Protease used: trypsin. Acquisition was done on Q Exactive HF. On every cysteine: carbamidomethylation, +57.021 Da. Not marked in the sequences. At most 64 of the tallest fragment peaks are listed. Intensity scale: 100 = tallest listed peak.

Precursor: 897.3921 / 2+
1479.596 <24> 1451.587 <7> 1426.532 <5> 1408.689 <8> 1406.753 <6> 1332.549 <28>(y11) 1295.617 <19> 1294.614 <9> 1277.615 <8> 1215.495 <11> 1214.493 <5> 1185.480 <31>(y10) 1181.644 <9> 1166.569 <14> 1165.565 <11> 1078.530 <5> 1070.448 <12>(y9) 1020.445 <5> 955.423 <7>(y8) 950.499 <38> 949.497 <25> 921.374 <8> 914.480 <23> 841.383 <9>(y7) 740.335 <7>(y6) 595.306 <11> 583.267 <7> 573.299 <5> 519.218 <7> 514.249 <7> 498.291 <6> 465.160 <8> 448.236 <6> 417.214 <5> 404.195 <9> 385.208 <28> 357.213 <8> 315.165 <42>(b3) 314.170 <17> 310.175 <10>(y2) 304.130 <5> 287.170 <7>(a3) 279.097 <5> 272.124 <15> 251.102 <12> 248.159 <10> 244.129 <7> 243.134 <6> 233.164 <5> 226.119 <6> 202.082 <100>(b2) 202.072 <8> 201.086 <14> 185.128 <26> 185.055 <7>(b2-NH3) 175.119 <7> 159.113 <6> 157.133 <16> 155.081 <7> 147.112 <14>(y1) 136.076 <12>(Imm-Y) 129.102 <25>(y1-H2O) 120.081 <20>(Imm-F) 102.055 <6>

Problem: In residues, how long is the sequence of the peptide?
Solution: Length: 15 residues.

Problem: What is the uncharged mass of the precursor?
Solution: By the relation M = (m/z − 1.00728) × 2, M is 1792.770 Da.

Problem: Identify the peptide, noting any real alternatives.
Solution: SNIFFDDNTCGNVYK
Confidence: 99%